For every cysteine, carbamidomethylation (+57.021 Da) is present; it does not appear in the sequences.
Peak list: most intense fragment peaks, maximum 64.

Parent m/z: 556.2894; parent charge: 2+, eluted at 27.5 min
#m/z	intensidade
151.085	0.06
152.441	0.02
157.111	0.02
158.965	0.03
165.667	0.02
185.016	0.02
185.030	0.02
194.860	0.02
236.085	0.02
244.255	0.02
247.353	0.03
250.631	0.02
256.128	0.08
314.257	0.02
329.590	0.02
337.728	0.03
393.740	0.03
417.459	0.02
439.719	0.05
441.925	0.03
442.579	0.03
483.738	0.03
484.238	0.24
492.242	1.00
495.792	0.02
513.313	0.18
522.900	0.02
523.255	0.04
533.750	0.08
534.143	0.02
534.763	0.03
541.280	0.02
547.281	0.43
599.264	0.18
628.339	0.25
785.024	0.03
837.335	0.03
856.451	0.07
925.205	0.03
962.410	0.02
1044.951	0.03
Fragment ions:
b7^2: 439.719
y4: 484.238
b4: 513.313
p-H2O^2: 547.281
y5: 599.264
b5: 628.339
Candidates:
* RKLDDVESK plus a sodium ion in place of a proton (+21.982 Da), site not determined (long shot)

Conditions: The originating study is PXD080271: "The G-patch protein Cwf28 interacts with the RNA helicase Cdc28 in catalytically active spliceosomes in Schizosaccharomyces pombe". The sample was sourced from Schizosaccharomyces pombe. The study asks which proteins associate with the essential fission yeast G-patch protein Cwf28, to place it within the spliceosome. Native Cwf28-containing complexes were isolated by tandem affinity purification from a TAP-tagged strain and identified by LC-MS/MS. Two biological replicates were each measured in technical duplicate, with no control pulldown. The sample: strain: h- cwf28-TAP::KanMX4; genotype: Cwf28 C-terminally TAP-tagged; material: tandem affinity purification eluate from cells; treatment: bait: Cwf28-TAP; medium: YE + 5S, 32 °C; extract: tandem affinity purification, tryptic digest. The digestion used trypsin. Spectra were acquired by HCD fragmentation; the instrument was LTQ Orbitrap Elite.